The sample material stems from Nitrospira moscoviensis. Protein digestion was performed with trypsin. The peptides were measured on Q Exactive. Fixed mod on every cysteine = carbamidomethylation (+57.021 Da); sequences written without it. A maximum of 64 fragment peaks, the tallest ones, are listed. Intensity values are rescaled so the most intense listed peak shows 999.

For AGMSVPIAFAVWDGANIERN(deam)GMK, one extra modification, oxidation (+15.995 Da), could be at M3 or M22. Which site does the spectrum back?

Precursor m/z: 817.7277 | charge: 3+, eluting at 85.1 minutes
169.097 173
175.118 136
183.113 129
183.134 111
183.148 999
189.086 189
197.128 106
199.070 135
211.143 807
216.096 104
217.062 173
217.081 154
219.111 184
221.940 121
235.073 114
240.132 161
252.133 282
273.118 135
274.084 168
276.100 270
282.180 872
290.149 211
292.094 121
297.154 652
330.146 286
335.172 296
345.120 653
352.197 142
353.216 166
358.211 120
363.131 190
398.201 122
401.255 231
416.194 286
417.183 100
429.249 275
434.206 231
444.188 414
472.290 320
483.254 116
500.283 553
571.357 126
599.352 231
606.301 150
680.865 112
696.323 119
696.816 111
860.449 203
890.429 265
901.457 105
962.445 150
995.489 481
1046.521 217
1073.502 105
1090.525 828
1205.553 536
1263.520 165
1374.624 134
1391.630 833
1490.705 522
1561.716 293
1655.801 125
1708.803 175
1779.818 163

Putting the modification on M3 matches y10 at 1090.525, y11 at 1205.553 and y12 at 1391.630; putting it on M22 does not. The site is M3: AGM(ox)SVPIAFAVWDGANIERN(deam)GMK.

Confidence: 98%
Peak labels:
274.084	int GM(ox)S-H2O
276.100	b3
282.180	int PIA
290.149	int AFA
292.094	int GM(ox)S
335.172	y3
345.120	b4-H2O
363.131	b4
398.201	b5-CH4SO
429.249	int PIAF
444.188	b5-H2O
500.283	int PIAFA
599.352	int PIAFAV
606.301	y5
696.323	y12^2+
890.429	b9
995.489	y18^2+
1073.502	y10-NH3
1090.525	y10
1205.553	y11
1391.630	y12
1490.705	y13
1561.716	y14
1708.803	y15
1779.818	y16